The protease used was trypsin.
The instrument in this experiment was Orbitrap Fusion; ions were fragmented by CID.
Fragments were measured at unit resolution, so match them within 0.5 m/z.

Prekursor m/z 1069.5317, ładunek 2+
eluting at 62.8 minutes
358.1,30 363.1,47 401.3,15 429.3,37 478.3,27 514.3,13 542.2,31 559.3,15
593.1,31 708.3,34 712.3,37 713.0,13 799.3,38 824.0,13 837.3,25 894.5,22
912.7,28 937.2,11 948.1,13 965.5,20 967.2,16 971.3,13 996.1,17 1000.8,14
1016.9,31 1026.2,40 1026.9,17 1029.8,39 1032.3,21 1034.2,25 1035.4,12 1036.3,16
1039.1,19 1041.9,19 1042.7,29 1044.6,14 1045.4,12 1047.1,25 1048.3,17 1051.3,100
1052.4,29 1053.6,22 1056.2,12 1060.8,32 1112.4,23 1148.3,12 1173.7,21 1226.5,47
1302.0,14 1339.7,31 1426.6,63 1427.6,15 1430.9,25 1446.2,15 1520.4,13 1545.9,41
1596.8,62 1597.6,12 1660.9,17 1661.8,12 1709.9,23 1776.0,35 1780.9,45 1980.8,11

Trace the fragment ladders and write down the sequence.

Precursor m/z 1069.5317, charge 2+, neutral mass 2137.049 Da.

The y series goes from the C-terminus, and its starting value is water plus a proton (19.018):
y 363.1: +344.1 = a stretch that the mass alone does not identify
y 478.3: +115.2 = D
y 593.1: +114.8 = D
y 708.3: +115.2 = D
y 837.3: +129.0 = E
y 965.5: +128.2 = Q
y 1112.4: +146.9 = F
y 1226.5: +114.1 = N
y 1339.7: +113.2 = L/I
y 1426.6: +86.9 = S
y 1596.8: +170.2 = a mass that would fit A + V, or G + L/I
y 1709.9: +113.1 = L/I
y 1780.9: +71.0 = A
Step from the final y ion to the whole peptide (MH+): 357.2 = Q with the terminal +229.16

From a start of one proton (1.007), the b ions read from the N-terminal end:
b1 358.1: +357.1 = Q with the terminal +229.16
b2 429.3: +71.2 = A
b3 542.2: +112.9 = L/I
b 712.3: +170.1 = a mass that would fit A + V, or G + L/I
b 912.7: +200.4 = a mass that would fit A + E, or L/I + S, or T + V
b 1173.7: +261.0 = a mass that would fit C(+57.02) + T, or F + N, or M(+15.99) + N
b 1302.0: +128.3 = Q
b 1430.9: +128.9 = E
b 1545.9: +115.0 = D
b 1660.9: +115.0 = D
b 1776.0: +115.1 = D
Beyond the last b ion, up to the whole peptide (MH+, less water): 344.0 = a stretch that the mass alone does not identify

Reading, N- to C-terminus: [TMT6plex]-QAL{170.1}SLNFQEDDD{344.1} (unresolved stretches are given as masses). Read L as L or I.

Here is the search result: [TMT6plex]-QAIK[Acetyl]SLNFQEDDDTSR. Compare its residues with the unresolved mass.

Gap 170.1 -> K[Acetyl] (170.106)
Gap 344.1 -> TSR (344.181)
Whole peptide: calculated 2137.049 Da, measured 2137.049.

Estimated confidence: 99%
Labelled peaks:
358.1: b1+
363.1: y3+
401.3: a2+
429.3: b2+
478.3: y4+
514.3: a3+
542.2: b3+
593.1: y5+
708.3: y6+
712.3: b4+
799.3: b5+ or y13++
837.3: y7+
894.5: b6-H2O+
912.7: b6+
965.5: y8+
1060.8: precursor-H2O++
1112.4: y9+
1173.7: b8+
1226.5: y10+
1302.0: b9+
1339.7: y11+
1426.6: y12+
1427.6: y12+ M+1
1430.9: b10+
1545.9: b11+
1596.8: y13+
1660.9: b12+
1661.8: b12+ M+1
1709.9: y14+
1776.0: b13+
1780.9: y15+